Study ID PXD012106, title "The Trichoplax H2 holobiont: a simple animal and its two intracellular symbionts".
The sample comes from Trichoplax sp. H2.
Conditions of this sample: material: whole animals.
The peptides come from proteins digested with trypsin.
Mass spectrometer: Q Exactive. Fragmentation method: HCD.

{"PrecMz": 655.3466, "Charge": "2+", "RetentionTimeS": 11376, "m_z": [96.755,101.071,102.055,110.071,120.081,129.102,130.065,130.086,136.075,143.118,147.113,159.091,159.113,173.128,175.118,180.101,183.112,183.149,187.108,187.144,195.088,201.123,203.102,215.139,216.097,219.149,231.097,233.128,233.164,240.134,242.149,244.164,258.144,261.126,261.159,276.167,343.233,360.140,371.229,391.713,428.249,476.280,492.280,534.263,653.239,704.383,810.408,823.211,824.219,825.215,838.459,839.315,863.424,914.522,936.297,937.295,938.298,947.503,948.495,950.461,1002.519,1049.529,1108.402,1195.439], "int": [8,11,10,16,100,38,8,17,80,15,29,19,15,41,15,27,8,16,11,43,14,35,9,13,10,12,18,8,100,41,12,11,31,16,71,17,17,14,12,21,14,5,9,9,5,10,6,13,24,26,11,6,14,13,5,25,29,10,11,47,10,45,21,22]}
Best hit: LFVSNDAATMIK
Confidence: 90%
Other possibilities: n/a
Mass error: +3.0 ppm
From protein: T-complex protein 1 subunit theta (TRIADDRAFT_25783, B3RYD2)
Residues: 62-73
Precursor neutral mass: 1308.679 Da
Residues the ladder does not order: L1-F2, N5-A8, T9-I11
Ion assignments:
120.081  imm F
129.102  y1-H2O
130.086  y1-NH3
147.113  y1
233.164  a2
261.159  b2
492.280  y4
863.424  y8
950.461  y9
1049.529  y10